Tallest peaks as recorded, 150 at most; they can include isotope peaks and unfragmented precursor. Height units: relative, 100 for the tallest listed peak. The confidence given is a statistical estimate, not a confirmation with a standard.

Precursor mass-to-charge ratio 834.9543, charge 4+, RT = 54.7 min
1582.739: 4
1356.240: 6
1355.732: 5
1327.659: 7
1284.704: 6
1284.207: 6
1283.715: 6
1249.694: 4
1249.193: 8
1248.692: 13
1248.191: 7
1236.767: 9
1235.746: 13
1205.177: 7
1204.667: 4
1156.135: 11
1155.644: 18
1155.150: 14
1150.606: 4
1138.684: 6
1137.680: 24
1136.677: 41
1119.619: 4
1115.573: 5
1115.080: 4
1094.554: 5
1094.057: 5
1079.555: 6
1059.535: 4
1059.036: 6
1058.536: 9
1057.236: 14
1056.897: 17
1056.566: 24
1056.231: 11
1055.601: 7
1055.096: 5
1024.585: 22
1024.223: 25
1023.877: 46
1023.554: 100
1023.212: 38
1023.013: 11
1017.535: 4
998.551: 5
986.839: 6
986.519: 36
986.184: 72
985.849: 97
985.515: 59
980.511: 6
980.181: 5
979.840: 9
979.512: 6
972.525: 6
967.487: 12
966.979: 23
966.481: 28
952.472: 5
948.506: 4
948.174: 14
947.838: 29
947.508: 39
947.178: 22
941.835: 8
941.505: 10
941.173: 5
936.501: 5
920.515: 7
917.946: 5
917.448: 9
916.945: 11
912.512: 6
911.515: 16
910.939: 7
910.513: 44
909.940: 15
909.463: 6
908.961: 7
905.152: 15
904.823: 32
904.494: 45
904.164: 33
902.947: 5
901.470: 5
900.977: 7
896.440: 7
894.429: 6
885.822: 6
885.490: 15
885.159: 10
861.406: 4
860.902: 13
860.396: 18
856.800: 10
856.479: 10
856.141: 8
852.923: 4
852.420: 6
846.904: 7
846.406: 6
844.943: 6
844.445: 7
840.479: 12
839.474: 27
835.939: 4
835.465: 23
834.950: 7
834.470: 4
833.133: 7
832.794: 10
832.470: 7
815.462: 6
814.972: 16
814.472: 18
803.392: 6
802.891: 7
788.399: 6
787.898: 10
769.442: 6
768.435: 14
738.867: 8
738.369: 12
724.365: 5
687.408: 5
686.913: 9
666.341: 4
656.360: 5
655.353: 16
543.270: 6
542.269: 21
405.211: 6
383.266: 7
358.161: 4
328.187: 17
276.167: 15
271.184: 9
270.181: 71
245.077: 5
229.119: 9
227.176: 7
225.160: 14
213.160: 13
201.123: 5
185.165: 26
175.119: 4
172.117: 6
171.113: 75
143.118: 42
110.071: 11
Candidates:
1) AVVLDEGSASVAELRPDSPAHVLLAALLHETR (99%)
Modified residues: none | Elemental formula: C146H242N42O47 | Residues the ladder does not order: A1-V2, P16-D17, S18-A20
Interpreted peaks: 175.119 [y1+ +R] | 276.167 [y2+ +T] | 405.211 [y3+ +E] | 542.269 [y4+ +H] | 655.353 [y5+ +L] | 768.435 [y6+ +L] | 839.474 [y7+ +A] | 910.513 [y8+ +A] | 1136.677 [y10+ +LL] | 1235.746 [y11+ +V] | 686.913 [y12++ +H] | 814.472 [y15++ +SPA] | 920.515 [y17++ +PD] | 998.551 [y18++ +R] | 1055.096 [y19++ +L] | 1119.619 [y20++ +E] | 1155.150 [y21++ +A] | 1204.667 [y22++ +V] | 1248.191 [y23++ +S] | 832.470 [y23+++] | 1283.715 [y24++ +A] | 856.141 [y24+++] | 885.159 [y25+++ +S] | 1355.732 [y26++ +G] | 904.164 [y26+++] | 947.178 [y27+++ +E] | 985.515 [y28+++ +D] | 1023.212 [y29+++ +L] | 1056.231 [y30+++ +V] | 171.113 [b2+ +AV] | 270.181 [b3+ +V] | 383.266 [b4+ +L] | 666.341 [b7-H2O+] | 143.118 [a2+] | 834.950 [parent++++] | 185.165 [VL-CO internal] | 201.123 [LD-CO internal] | 213.160 [VL internal] | 227.176 [LL internal] | 229.119 [LD internal] | 245.077 [DE internal] | 328.187 [VLD internal] | 358.161 [LDE internal] | 110.071 [immonium H] | 172.117 [b2+ isotope] | 271.184 [b3+ isotope] | 543.270 [y4+ isotope] | 656.360 [y5+ isotope] | 687.408 [y12++ isotope] | 769.442 [y6+ isotope] | 814.972 [y15++ isotope] | 840.479 [y7+ isotope] | 856.479 [y24+++ isotope] | 885.490 [y25+++ isotope] | 885.822 [y25+++ 2nd isotope] | 904.494 [y26+++ isotope] | 904.823 [y26+++ 2nd isotope] | 905.152 [y26+++ 3rd isotope] | 911.515 [y8+ isotope] | 912.512 [y8+ 2nd isotope] | 947.508 [y27+++ isotope] | 947.838 [y27+++ 2nd isotope] | 948.174 [y27+++ 3rd isotope] | 985.849 [y28+++ isotope] | 986.184 [y28+++ 2nd isotope] | 986.519 [y28+++ 3rd isotope] | 1023.554 [y29+++ isotope] | 1055.601 [y19++ isotope] | 1056.566 [y30+++ isotope] | 1056.897 [y30+++ 2nd isotope] | 1057.236 [y30+++ 3rd isotope] | 1137.680 [y10+ isotope] | 1138.684 [y10+ 2nd isotope] | 1155.644 [y21++ isotope] | 1205.177 [y22++ isotope] | 1248.692 [y23++ isotope] | 1249.193 [y23++ 2nd isotope] | 1249.694 [y23++ 3rd isotope] | 1284.207 [y24++ isotope] | 1284.704 [y24++ 2nd isotope] | 1356.240 [y26++ isotope]

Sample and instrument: Sample conditions: run type: standard. Ion dissociation was performed by HCD. The peptides are synthetic standards.